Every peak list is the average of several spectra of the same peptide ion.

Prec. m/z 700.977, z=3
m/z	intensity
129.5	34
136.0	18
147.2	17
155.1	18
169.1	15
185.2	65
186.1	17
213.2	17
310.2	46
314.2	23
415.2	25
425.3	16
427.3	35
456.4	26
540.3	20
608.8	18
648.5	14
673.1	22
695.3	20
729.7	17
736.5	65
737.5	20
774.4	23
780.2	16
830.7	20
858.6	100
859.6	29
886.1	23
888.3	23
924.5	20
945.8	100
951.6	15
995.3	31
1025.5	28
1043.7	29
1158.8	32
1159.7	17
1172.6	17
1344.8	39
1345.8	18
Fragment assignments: {"y1 +K": 147.2, "y2 +Y": 310.2, "y3 +D": 425.3, "y3^2": 213.2, "y4 +D": 540.3, "y6 +PV": 736.5, "y8 +GM": 924.5, "y9 +T": 1025.5, "y10 +F": 1172.6, "y15^2": 886.1, "y16^2 +M": 951.6, "b3-17": 314.2, "b7-18": 774.4, "b11-18^2": 608.8, "precursor-18^3": 695.3, "imm. Y": 136.0, "y6+i": 737.5}
Interpretation: QAMGQFEHFTGMPVDDYK (high, 99%)
Mods: none
Calculated mass: 2099.9081 Da
Bond coverage: 10 of 17
Residues the ladder does not order: Q1-A2, G4-H8, G11-M12, P13-V14

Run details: Biological source: Zea mays. The fragments were produced by HCD. MS2 resolution: low (0.5 m/z tolerance).